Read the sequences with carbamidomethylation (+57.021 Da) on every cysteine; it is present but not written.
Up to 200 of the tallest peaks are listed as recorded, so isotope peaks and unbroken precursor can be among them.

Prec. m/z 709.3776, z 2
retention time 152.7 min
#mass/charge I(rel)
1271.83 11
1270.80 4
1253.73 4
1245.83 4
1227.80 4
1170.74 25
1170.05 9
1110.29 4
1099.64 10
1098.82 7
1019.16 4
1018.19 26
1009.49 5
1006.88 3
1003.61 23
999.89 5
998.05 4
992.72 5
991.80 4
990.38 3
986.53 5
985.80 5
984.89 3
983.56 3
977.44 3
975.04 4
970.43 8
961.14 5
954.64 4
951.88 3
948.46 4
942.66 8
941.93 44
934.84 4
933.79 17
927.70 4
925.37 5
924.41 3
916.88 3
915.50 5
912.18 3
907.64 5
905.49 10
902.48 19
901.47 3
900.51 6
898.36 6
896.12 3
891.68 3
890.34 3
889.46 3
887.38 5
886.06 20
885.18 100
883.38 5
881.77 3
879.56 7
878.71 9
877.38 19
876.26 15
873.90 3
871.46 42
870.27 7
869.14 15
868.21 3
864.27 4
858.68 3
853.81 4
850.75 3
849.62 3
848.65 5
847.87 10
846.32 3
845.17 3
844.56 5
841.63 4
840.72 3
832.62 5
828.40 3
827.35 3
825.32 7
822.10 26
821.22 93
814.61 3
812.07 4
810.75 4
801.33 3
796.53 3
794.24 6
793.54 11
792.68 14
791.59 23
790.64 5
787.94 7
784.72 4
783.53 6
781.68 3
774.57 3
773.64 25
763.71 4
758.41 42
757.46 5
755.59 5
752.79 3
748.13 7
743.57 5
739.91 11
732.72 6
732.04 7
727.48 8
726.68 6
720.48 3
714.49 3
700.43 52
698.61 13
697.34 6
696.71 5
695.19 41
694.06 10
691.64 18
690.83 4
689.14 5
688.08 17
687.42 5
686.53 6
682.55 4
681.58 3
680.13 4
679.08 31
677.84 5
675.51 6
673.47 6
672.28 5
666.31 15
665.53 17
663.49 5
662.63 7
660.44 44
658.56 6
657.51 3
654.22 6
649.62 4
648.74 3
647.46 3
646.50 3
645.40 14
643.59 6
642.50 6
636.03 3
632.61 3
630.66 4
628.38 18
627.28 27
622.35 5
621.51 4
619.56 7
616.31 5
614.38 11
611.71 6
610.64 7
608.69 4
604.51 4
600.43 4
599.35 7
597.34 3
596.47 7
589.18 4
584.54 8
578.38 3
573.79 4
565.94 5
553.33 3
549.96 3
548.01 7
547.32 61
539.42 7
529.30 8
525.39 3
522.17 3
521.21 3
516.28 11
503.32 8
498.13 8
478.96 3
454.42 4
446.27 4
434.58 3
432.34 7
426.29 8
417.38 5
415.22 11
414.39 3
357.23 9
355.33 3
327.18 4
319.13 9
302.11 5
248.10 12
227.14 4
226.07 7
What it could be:
1. (+43.01)-EELTELLDLATK [90%]
Formula: C61H104N14O24
Intensity explained: 25%
Backbone bonds with an ion: 9 of 11
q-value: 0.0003
From protein: Putative NAD(P)H nitroreductase YodC (yodC, P81102)
Protein positions: 26-37
Taxon: Bacillus subtilis
Residues the ladder does not order: E1-E2, T11-K12
Marked peaks:
  547.32 y_5
  700.43 p-H2O 2+
  660.44 y_6
  871.46 b_7
  758.41 b_6
  627.28 b_5-H2O
  773.64 y_7
  1170.74 b_10
  1003.61 y_9
  902.48 y_8
  645.40 b_5
  248.10 y_2
  415.22 b_3
  516.28 b_4
  1099.64 b_9 or y_10-NH3
  319.13 y_3
  529.30 y_5-H2O
  432.34 y_4
  986.53 b_8
  302.11 b_2
  646.50 b_5 13C
  774.57 y_7 13C

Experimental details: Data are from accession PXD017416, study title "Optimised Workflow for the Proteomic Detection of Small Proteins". Sample source (organism): Bacillus subtilis subsp. subtilis str. 168. Proteolysis: trypsin. Ions fragmented via CID. Fragments were measured at unit resolution, so match them within 0.5 m/z.